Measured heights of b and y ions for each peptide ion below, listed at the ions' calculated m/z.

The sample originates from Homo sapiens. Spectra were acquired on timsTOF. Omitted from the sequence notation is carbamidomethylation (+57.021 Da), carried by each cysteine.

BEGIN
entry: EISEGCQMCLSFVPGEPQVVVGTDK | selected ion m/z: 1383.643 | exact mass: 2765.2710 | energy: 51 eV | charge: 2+
m/z  intensité  attribution
618.346  1.000  y6
942.525  0.442  y9
1208.474  0.327  b10
1225.642  0.646  y12
1442.575  0.531  b12
1471.779  0.319  y14
1541.643  0.248  b13
1558.811  0.672  y15
END

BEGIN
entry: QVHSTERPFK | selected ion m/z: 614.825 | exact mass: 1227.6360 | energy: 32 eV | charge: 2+
m/z  intensité  attribution
365.193  1.000  b3
391.234  0.148  y3
547.335  0.503  y4
676.378  0.329  y5
777.425  0.619  y6
838.417  0.619  b7
864.457  0.503  y7
1001.516  0.594  y8
1082.538  0.348  b9
END

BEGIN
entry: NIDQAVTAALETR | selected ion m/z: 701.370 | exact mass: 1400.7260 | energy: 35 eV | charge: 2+
m/z  intensité  attribution
228.134  0.365  b2
276.167  0.250  y2
343.161  0.151  b3
405.209  0.119  y3
471.220  0.208  b4
518.293  0.279  y4
542.257  0.333  b5
589.330  0.612  y5
641.325  0.442  b6
660.367  0.673  y6
742.373  0.122  b7
761.415  1.000  y7
813.410  0.208  b8
860.484  0.212  y8
884.447  0.103  b9
931.521  0.378  y9
997.531  0.170  b10
1059.579  0.244  y10
1174.606  0.179  y11
END

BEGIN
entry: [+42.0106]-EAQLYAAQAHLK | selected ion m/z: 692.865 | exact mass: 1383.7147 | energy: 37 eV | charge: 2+
m/z  intensité  attribution
243.098  0.404  b2
371.156  0.820  b3
397.256  0.429  y3
468.293  0.539  y4
484.240  0.724  b4
596.352  0.667  y5
667.389  1.000  y6
718.341  0.417  b6
738.426  0.564  y7
901.489  0.333  y8
1014.573  0.789  y9
1125.532  0.436  b10
1142.632  0.333  y10
END

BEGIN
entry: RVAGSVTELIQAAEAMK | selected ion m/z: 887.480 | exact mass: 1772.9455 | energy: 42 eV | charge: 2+
m/z  intensité  attribution
478.233  0.485  y4
549.270  0.545  y5
620.307  0.813  y6
748.366  1.000  y7
800.426  0.769  b8
861.450  0.589  y8
913.510  0.254  b9
974.534  0.373  y9
1154.653  0.194  b11
1204.624  0.224  y11
END

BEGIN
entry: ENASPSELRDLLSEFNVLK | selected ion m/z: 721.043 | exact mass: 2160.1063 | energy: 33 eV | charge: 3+
m/z  intensité  attribution
244.093  0.714  b2
315.130  0.578  b3
402.162  0.701  b4
620.377  0.240  y5
663.338  0.390  b12 2+
715.289  0.597  b7
723.919  0.370  y12 2+
749.419  0.247  y6
828.373  0.610  b8
831.957  0.708  y14 2+
836.451  0.351  y7
880.483  1.000  y15 2+
923.999  0.584  y16 2+
949.535  0.624  y8
959.518  0.773  y17 2+
END

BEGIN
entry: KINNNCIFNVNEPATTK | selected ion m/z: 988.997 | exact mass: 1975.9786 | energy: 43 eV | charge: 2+
m/z  intensité  attribution
248.160  0.975  y2
349.208  1.000  y3
760.384  0.468  y7
859.452  0.684  y8
1118.541  0.392  b9
1460.695  0.583  b12
END

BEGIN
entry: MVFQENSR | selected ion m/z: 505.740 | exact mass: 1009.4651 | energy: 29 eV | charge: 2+
m/z  intensité  attribution
231.116  0.065  b2
262.151  0.081  y2
376.194  0.084  y3
378.185  0.093  b3
505.237  0.315  y4
506.243  0.179  b4
633.295  0.408  y5
635.286  0.085  b5
780.363  1.000  y6
879.432  0.058  y7
END

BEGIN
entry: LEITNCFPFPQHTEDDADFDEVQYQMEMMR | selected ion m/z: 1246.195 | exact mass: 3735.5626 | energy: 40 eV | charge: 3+
m/z  intensité  attribution
243.134  0.695  b2
356.218  0.771  b3
457.266  0.352  b4
558.735  0.600  y8 2+
697.283  0.495  y5
731.339  1.000  b6
825.342  0.533  y6
878.408  0.914  b7
988.405  0.609  y7
1065.957  0.676  b18 2+
1116.464  0.771  y8
1122.529  0.695  b9
1195.472  0.905  y19 2+
1215.532  0.371  y9
1261.526  0.657  b21 2+
1308.028  0.619  y21 2+
1311.060  0.886  b22 2+
1375.090  0.838  b23 2+
1430.088  0.819  y23 2+
1456.621  0.628  b24 2+
1520.651  0.895  b25 2+
1583.638  0.810  y25 2+
END

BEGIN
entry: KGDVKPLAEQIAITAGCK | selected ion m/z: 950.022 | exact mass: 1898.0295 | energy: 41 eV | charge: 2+
m/z  intensité  attribution
301.151  0.713  b3
307.143  0.836  y2
364.165  1.000  y3
528.314  0.738  b5
536.250  0.426  y5
649.334  0.484  y6
720.371  0.475  y7
809.488  0.565  b8
1090.556  0.443  y10
1161.593  0.312  y11
1363.794  0.688  b13
1371.730  0.303  y13
1535.879  0.385  b15
END

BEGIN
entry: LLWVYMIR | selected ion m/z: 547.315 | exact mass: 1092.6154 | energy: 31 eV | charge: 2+
m/z  intensité  attribution
413.255  0.516  b3
419.243  0.534  y3
512.323  0.453  b4
582.307  0.584  y4
681.375  1.000  y5
867.455  0.957  y6
980.539  0.304  y7
END

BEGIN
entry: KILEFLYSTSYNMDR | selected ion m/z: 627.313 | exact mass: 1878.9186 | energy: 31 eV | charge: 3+
m/z  intensité  attribution
421.186  0.904  y3
631.381  0.323  b5
698.293  0.427  y5
744.465  1.000  b6
785.325  0.750  y6
886.372  0.544  y7
907.529  0.441  b7
973.404  0.323  y8
END

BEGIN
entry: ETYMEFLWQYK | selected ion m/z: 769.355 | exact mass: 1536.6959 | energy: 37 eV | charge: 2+
m/z  intensité  attribution
310.176  0.418  y2
394.161  0.359  b3
438.235  0.577  y3
525.201  0.195  b4
624.314  0.504  y4
654.244  0.341  b5
737.398  0.741  y5
801.312  0.486  b6
884.466  1.000  y6
914.396  0.191  b7
1013.509  0.723  y7
1100.476  0.168  b8
1144.550  0.291  y8
1307.613  0.191  y9
1408.661  0.218  y10
END